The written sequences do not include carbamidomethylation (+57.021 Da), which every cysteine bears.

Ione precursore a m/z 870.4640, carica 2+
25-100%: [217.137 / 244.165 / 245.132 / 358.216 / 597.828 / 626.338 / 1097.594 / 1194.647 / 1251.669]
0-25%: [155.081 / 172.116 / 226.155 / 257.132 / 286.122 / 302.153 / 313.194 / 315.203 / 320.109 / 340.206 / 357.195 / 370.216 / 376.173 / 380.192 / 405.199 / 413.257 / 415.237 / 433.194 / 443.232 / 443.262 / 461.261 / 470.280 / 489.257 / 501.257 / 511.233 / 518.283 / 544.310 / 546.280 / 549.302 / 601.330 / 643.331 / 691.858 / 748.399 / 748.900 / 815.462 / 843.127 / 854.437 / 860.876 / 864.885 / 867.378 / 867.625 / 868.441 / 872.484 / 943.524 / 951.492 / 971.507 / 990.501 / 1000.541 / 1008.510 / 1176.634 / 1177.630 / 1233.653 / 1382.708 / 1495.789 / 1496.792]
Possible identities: {"MILMGPPGAGK(+86.04)GTQAPK": "90%"}
Share of listed intensity explained: 85% | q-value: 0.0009 | Precursor neutral mass: 1738.913 Da
Explained peaks: 597.83 is y12^2, 1251.67 is y13, 1194.65 is y12, 245.13 is b2, 358.22 is b3, 217.14 is a2, 1097.59 is y11, 626.34 is y13^2, 244.17 is y2, 872.48 is y8, 1382.71 is y14, 1000.54 is y10, 601.33 is y6, 302.15 is int. LMG, 691.86 is y14^2, 415.24 is int. ILMG, 315.20 is y3, 549.30 is y11^2, 1496.79 is y15 isotope, 155.08 is int. GP, 943.52 is y9, 1495.79 is y15, 546.28 is b5, 748.90 is y15^2 isotope, 518.28 is a5, 748.40 is y15^2, 226.16 is y2-H2O, 286.12 is int. MGP, 380.19 is int. PPGAG, 1233.65 is y13-H2O, 1177.63 is y12-NH3, 868.44 is b9, 489.26 is b4, 1176.63 is y12-H2O, 544.31 is y5, 815.46 is y7, 340.21 is b3-H2O, 461.26 is a4, 643.33 is b6, 443.26 is y4

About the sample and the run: Mycelia grown in YEPD, lysed in urea buffer, TCA/acetone precipitated, trypsin digested, high-pH reverse-phase fractionated, anti-lactyllysine immunoaffinity enriched; nanoLC C18 reversed-phase, Q Exactive Orbitrap data-dependent MS/MS. Recorded for this sample: organism: Botrytis cinerea; strain: B05.10; material: mycelium; genotype: wild type; medium: YEPD; extract: anti-lactyllysine enriched tryptic peptides. The digest was prepared with trypsin. Recorded with HCD fragmentation (instrument: Q Exactive HF).